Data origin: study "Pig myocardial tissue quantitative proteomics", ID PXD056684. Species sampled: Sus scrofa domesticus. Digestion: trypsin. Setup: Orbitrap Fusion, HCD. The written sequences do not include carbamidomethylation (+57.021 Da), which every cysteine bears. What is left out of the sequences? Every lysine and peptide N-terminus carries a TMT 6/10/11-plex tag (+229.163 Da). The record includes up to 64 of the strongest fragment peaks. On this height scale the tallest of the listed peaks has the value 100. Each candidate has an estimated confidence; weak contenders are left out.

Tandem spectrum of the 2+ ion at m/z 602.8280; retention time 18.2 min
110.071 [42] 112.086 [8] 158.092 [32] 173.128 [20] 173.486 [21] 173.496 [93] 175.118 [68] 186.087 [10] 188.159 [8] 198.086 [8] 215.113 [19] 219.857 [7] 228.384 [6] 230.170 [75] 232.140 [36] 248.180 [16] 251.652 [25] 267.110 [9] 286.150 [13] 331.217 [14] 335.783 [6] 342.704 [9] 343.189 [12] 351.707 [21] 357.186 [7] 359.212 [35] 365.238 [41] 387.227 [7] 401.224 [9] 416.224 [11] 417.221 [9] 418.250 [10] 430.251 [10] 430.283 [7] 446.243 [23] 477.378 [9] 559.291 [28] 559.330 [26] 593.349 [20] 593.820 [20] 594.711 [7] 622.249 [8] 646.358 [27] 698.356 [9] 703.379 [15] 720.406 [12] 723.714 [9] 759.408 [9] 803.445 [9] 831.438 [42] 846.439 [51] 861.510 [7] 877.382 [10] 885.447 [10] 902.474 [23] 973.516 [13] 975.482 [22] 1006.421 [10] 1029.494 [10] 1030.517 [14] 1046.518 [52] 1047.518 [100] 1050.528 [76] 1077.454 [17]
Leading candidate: ESLSGQAAGR
Conf.: 0.99
Mods: only the fixed ones | Chemical formula: C46[13C]4H86N15[15N]O18 | Theoretical neutral mass: 1203.6411 Da | Error: +0.3 ppm | Intensity explained: 43% | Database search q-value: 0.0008
Peaks accounted for:
110.071 [42] [none] 112.086 [8] [immonium R-NH3] 158.092 [32] [y1-NH3] 173.128 [20] [none] 173.486 [21] [none] 173.496 [93] [none] 175.118 [68] [y1] 186.087 [10] [none] 188.159 [8] [none] 198.086 [8] [none] 215.113 [19] [y2-NH3] 219.857 [7] [none] 228.384 [6] [none] 230.170 [75] [whole tag] 232.140 [36] [y2] 248.180 [16] [none] 251.652 [25] [none] 267.110 [9] [none] 286.150 [13] [y3-NH3] 331.217 [14] [a1] 335.783 [6] [none] 342.704 [9] [none] 343.189 [12] [none] 351.707 [21] [none] 357.186 [7] [y4-NH3] 359.212 [35] [b1] 365.238 [41] [none] 387.227 [7] [none] 401.224 [9] [none] 416.224 [11] [none] 417.221 [9] [none] 418.250 [10] [a2] 430.251 [10] [none] 430.283 [7] [none] 446.243 [23] [b2] 477.378 [9] [none] 559.291 [28] [y6] 559.330 [26] [b3] 593.349 [20] [none] 593.820 [20] [precursor-H2O 2+] 594.711 [7] [none] 622.249 [8] [none] 646.358 [27] [b4] 698.356 [9] [none] 703.379 [15] [b5] 720.406 [12] [none] 723.714 [9] [none] 759.408 [9] [y8] 803.445 [9] [a6] 831.438 [42] [b6] 846.439 [51] [y9] 861.510 [7] [none] 877.382 [10] [none] 885.447 [10] [b7-NH3] 902.474 [23] [b7] 973.516 [13] [b8] 975.482 [22] [none] 1006.421 [10] [none] 1029.494 [10] [none] 1030.517 [14] [none] 1046.518 [52] [none] 1047.518 [100] [none] 1050.528 [76] [none] 1077.454 [17] [none]